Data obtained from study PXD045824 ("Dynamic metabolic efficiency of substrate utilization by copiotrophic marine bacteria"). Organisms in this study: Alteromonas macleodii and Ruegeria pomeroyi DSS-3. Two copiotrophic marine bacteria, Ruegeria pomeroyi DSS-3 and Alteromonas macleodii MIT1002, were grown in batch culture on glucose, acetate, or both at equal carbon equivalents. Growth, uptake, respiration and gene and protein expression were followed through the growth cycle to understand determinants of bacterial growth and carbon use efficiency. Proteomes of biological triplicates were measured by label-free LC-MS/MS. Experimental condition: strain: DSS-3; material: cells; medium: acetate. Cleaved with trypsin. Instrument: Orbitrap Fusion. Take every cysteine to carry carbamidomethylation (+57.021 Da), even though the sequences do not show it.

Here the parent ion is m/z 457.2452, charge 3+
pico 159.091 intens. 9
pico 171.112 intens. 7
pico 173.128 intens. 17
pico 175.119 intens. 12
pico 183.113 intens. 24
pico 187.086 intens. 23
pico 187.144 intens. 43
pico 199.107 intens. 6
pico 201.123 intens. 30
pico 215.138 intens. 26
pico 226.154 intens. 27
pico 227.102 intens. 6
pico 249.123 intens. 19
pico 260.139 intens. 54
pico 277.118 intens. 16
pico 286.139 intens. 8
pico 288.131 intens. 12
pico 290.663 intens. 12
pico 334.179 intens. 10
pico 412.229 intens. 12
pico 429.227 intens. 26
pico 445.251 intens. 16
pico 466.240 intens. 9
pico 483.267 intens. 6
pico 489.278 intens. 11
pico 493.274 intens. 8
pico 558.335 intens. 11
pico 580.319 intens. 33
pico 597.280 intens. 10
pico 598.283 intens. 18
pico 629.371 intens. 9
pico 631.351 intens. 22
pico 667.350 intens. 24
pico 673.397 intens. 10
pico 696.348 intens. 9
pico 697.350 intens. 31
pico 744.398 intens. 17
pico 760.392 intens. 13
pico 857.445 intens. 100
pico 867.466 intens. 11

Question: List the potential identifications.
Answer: {"TWPKPEGATNLR": "almost certain, 99%"}

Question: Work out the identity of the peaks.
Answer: imm W (159.091); y1 (175.119); a2 (260.139); b2 (288.131); y8²⁺ (429.227); y9²⁺ (493.274); y6 (631.351); y7 (760.392); y8 (857.445)
Apparently also in the isolation window: EVFESLSPAHQK (3+), giving y3 (412.229); y4 (483.267); y5 (580.319); y6 (667.350); y8 (867.466)